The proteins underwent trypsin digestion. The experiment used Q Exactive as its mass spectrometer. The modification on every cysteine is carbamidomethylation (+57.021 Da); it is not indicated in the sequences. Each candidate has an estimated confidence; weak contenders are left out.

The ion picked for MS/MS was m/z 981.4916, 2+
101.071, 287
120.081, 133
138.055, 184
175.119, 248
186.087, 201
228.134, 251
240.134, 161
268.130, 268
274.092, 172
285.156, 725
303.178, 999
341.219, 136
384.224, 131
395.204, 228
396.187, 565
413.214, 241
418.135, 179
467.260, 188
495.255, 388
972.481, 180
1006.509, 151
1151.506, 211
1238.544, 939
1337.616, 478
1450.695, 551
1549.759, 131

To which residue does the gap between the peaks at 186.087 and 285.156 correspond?
Here the gap is 99.069, a match for valine (V) with its residue mass of 99.068.

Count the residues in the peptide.
Residues: 19.

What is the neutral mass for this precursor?
Computed: 1960.969 Da. Method: (m/z − 1.00728) × 2.

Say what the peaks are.
y1+ 175.119
y3+ 303.178
y11+ 1151.506
y12+ 1238.544
y13+ 1337.616
y14+ 1450.695
y15+ 1549.759
b2+ 186.087
b3+ 285.156
b4+ 413.214
b3-NH3+ 268.130
b4-H2O+ 395.204
b4-NH3+ 396.187
b5-NH3+ 495.255
a1+ 101.071
prec-H2O++ 972.481
int. VQ 228.134
int. QVL 341.219
int. GVQV 384.224

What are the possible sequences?
QGVQVLVSTCNASSLDGAR [almost certain, 99%]

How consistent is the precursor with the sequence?
Theory gives m/z 981.4891; the error is then +2.6 ppm.

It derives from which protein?
Fatty acid synthase (FASN, F7DDN1), residues 2017 to 2035.